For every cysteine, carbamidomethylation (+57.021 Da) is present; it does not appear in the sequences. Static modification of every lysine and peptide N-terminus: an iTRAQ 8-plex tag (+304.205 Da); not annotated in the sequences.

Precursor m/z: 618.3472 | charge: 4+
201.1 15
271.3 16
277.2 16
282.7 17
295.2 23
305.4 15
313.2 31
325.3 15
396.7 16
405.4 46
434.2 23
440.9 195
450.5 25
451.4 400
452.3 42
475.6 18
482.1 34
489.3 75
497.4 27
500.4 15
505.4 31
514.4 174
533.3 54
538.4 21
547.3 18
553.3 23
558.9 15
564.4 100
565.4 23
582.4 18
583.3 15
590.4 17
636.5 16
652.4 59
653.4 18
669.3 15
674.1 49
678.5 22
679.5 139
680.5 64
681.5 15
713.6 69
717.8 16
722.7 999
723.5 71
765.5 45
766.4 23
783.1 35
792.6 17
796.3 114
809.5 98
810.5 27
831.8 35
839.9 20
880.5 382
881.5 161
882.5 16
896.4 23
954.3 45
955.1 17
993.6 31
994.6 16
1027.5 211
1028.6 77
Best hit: EVFEAFPETPINIDIK - very strong
Precursor mass error: -0.8 ppm; Neutral mass: 2469.360 Da
Ions assigned: 451.4 [y1]; 564.4 [y2]; 679.5 [y3]; 674.1 [y9²⁺]; 722.7 [y10²⁺]; 796.3 [y11²⁺]; 434.2 [b1]; 533.3 [b2]; 809.5 [b4]; 880.5 [b5]; 440.9 [b5²⁺]; 1027.5 [b6]; 514.4 [b6²⁺]; 783.1 [b11²⁺]; 505.4 [a2]; 652.4 [a3]; 452.3 [y1 13C]; 565.4 [y2 13C]; 810.5 [b4 13C]; 881.5 [b5 13C]; 1028.6 [b6 13C]

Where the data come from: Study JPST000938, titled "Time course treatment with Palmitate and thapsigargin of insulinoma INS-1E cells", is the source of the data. Sample origin: Rattus rattus. The digest was prepared with trypsin. The peptide ions were fragmented by CID; the mass spectrometer was LTQ Orbitrap Velos. The fragment scans are low resolution (about ±0.5 m/z).